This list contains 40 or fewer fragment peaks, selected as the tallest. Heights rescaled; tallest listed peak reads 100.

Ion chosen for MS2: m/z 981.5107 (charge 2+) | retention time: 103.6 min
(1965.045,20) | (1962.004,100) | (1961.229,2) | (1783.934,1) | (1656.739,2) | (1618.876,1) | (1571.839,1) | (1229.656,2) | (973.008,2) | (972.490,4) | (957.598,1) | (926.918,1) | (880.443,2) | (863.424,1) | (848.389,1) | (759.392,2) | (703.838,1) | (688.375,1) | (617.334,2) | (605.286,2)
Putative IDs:
1) ESQFLKEELVAAVEDVR [90%]
Modified residues: none | Monoisotopic mass: 1961.0106 Da | Cleavages seen: 5 of 16 | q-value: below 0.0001 | Neutral mass: 1961.007 Da
Peak assignments: 617.334 (y5) | 688.375 (y6) | 759.392 (y7) | 1229.656 (y11) | 605.286 (b5) | 973.008 (prec-NH3 2+)

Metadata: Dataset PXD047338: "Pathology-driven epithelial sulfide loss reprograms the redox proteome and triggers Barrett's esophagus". The biological source of the sample is Homo sapiens. Recorded for this sample: material: esophageal biopsy. The proteins were cleaved with trypsin. Analysis was carried out on timsTOF Pro 2.